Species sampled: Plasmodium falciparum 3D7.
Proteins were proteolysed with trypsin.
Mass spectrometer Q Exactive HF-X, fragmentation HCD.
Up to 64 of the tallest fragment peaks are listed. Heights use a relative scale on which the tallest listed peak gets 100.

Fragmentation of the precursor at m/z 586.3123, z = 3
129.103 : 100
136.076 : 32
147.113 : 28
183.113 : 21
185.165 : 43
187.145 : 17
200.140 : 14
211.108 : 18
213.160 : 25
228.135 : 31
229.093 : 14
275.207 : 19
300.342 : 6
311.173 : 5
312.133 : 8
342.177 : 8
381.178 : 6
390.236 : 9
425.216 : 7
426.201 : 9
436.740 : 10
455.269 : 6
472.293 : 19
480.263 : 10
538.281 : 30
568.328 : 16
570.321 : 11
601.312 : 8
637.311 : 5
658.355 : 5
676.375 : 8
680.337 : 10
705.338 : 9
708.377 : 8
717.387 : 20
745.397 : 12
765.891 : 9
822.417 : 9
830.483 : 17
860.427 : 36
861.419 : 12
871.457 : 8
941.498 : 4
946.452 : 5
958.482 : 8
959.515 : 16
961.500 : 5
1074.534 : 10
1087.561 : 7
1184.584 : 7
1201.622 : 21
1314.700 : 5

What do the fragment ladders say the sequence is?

Neutral precursor mass: 1755.915 Da, from m/z 586.3123 at charge 3+.

The y ladder begins at 19.018 (water plus a proton) and is read from the C-terminus:
y1 147.113: +128.095 = K
y2 275.207: +128.094 = K
y3 390.236: +115.029 = D
y ion 717.387: +327.151 = unidentified residues
y ion 830.483: +113.096 = L/I
y ion 959.515: +129.032 = E
y ion 1087.561: +128.046 = Q
y ion 1201.622: +114.061 = N
y ion 1314.700: +113.078 = L/I
The gap from the last y ion to the whole peptide (MH+) is 442.22, which corresponds to unidentified residues

b series | from N-terminus | start H+ (1.007):
b2 228.135: +227.128 = a gap consistent with A + R, or L/I + N, or Q + V
b3 342.177: +114.042 = N

b 342.177 plus y 1314.700 differs from the neutral mass plus two protons by 101.05 = T

So far the sequence reads [gap 227.128]NTLNQEL[gap 327.151]DKK, with masses in place of the unread parts. Each L may be isoleucine.

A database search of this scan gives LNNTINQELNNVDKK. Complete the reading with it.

227.128 Da is LN, whose residues add up to 227.127.
327.151 Da is NNV, whose residues add up to 327.154.
The whole peptide comes to 1755.912 Da, against 1755.915 measured.

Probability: 99%
Peak assignments: 129.103: y1-H2O, 228.135: b2, 147.113: y1, 1201.622: y10, 717.387: y6, 275.207: y2, 211.108: b2-NH3, 830.483: y7, 959.515: y8, 200.140: a2, 480.263: y8++, 426.201: b4-NH3, 822.417: y14++, 390.236: y3, 342.177: b3, 708.377: y12++, 601.312: y10++, 1087.561: y9, 425.216: b4-H2O, 1184.584: y10-NH3, 1314.700: y11, 941.498: y8-H2O